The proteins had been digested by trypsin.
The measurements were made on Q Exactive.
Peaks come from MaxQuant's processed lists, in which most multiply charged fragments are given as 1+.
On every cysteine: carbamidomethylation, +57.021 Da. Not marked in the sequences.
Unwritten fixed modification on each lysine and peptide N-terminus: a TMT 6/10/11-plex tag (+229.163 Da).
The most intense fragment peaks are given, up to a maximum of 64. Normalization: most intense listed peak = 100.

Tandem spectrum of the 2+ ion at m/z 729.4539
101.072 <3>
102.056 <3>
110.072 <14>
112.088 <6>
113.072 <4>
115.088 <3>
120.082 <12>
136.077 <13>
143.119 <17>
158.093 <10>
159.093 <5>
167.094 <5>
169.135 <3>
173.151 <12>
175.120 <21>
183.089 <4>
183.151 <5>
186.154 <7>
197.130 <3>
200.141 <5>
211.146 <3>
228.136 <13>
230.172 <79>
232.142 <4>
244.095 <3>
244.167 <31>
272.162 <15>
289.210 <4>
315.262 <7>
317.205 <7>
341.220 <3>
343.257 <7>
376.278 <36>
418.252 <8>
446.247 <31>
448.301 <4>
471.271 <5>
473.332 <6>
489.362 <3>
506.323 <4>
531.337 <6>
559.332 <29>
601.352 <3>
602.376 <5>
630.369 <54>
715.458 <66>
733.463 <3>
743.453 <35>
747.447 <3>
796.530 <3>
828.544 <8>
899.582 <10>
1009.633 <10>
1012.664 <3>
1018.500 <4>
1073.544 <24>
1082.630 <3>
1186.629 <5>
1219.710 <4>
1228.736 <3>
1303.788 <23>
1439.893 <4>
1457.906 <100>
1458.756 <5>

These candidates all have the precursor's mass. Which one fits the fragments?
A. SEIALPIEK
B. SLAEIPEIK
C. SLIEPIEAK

A

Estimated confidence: 99%
Fragment ions:
- 102.056: imm E
- 230.172: intact tag
- 289.210: a1
- 317.205: b1
- 376.278: y1
- 418.252: a2
- 446.247: b2
- 531.337: a3
- 559.332: b3
- 602.376: a4
- 630.369: b4
- 715.458: y4
- 743.453: b5
- 828.544: y5
- 899.582: y6
- 1012.664: y7
- 1082.630: b8
- 1457.906: precursor